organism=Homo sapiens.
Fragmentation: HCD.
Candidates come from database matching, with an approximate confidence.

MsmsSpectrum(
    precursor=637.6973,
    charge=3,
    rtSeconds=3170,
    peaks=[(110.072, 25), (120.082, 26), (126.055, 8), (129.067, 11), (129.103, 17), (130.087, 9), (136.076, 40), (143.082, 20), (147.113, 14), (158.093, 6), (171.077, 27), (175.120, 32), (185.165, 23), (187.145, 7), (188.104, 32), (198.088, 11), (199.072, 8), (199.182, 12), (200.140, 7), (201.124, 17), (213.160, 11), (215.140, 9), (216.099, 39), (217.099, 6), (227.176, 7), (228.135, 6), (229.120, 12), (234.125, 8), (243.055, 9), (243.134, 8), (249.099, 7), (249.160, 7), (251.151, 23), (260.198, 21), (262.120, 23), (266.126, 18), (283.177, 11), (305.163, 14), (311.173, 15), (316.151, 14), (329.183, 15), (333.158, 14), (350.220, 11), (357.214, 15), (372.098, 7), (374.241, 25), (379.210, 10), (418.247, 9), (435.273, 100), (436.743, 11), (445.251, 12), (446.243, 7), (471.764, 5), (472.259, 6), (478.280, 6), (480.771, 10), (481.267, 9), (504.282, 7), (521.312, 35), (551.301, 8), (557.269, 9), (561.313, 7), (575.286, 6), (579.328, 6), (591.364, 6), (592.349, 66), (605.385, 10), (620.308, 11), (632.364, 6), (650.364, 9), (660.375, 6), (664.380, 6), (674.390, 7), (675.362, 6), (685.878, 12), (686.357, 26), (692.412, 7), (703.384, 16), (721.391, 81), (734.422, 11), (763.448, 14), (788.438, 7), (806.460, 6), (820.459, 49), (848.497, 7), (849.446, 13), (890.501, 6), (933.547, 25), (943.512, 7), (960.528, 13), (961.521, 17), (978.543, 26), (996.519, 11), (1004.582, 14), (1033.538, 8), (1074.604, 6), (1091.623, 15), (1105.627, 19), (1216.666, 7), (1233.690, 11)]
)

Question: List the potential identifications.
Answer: NTLVLHQTALVEAFNLK (confident, 99%)

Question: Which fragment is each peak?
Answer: {"y6": 721.391, "y5": 592.349, "y7": 820.459, "b2": 216.099, "y4": 521.312, "a2": 188.104, "imm. F": 120.082, "b9": 978.543, "y8": 933.547, "y3": 374.241, "imm. H": 110.072, "int(LH)": 251.151, "int(FN)": 262.120, "int(LV-CO)": 185.165, "y2": 260.198, "y10": 1105.627, "int(HQ)": 266.126, "b9-NH3": 961.521, "y1-H2O": 129.103, "int(VE-CO)": 201.124, "y6-H2O": 703.384, "b10": 1091.623, "y3-NH3": 357.214, "b3": 329.183, "b3-H2O": 311.173, "y9": 1004.582, "int(AFN)": 333.158, "y1": 147.113, "b9-H2O": 960.528, "b8-H2O^2+": 445.251, "int(VE)": 229.120, "y12^2+": 685.878, "int(VLH)": 350.220, "y11": 1233.690, "b2-H2O": 198.088, "int(LV)": 213.160, "b9-H2O^2+": 480.771, "int(LHQ)": 379.210, "y1-NH3": 130.087, "int(TL)": 215.140, "b2-NH3": 199.072, "int(FN-CO)": 234.125, "y11-NH3": 1216.666, "int(NL-CO)": 200.140, "b7-H2O": 788.438, "y4-NH3": 504.282, "int(AFNL)": 446.243, "int(TL-CO)": 187.145, "y15^2+": 848.497, "b7": 806.460, "int(VLHQ)": 478.280, "b12^2+": 660.375, "b10-NH3": 1074.604, "int(NL)": 228.135, "y16-NH3^2+": 890.501}

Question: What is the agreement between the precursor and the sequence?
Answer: Theoretical m/z 637.6948; mass error +3.9 ppm.

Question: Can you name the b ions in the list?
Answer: b2, b3, b7, b9, b10 and b12.

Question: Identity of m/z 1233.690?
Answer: The signal at m/z 1233.690 is annotated y11: the last 11 residues (QTALVEAFNLK), charge 1+.